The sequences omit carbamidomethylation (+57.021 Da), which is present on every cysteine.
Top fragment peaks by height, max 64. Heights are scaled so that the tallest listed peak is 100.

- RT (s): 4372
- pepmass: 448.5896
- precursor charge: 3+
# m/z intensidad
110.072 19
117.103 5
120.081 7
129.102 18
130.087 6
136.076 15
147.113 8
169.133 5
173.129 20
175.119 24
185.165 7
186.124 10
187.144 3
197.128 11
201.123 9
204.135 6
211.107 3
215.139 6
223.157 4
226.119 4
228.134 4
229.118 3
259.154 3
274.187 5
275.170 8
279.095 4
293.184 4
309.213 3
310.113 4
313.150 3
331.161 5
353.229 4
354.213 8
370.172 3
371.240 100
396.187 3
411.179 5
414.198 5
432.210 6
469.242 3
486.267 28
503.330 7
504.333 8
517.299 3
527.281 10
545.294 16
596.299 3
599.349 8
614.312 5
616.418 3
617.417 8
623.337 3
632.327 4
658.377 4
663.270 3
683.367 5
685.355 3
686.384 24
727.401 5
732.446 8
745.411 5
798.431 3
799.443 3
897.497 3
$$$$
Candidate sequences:
* SDKTLISIDPVR (99%)
Molecular formula: C58H102N16O20
Theoretical neutral mass: 1342.7456 Da
Mass error: +1.0 ppm
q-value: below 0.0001
Protein: Biotin sulfoxide reductase (bisC, A0AAI8MPH3)
Protein's organism: Helicobacter cinaedi
Precursor neutral mass: 1342.747 Da
Fragment matches: 169.133 = int. PV-CO | 173.129 = int. IS-CO | 175.119 = y1 | 186.124 = y3^2 | 187.144 = int. TL-CO | 197.128 = int. PV | 201.123 = int. IS | 215.139 = int. TL | 229.118 = int. ID | 274.187 = y2 | 313.150 = b3-H2O | 331.161 = b3 | 353.229 = y3-H2O | 354.213 = y3-NH3 | 371.240 = y3 | 414.198 = b4-H2O | 432.210 = b4 | 469.242 = y4-NH3 | 486.267 = y4 | 517.299 = a5 | 527.281 = b5-H2O | 545.294 = b5 | 599.349 = y5 | 658.377 = b6 | 686.384 = y6 | 727.401 = b7-H2O | 745.411 = b7

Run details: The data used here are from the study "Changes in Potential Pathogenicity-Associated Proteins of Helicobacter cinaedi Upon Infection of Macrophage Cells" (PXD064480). The sample analysed here came from Helicobacter cinaedi CCUG 18818 = ATCC BAA-847. The peptides come from proteins digested with trypsin. Spectra were acquired on Q Exactive HF.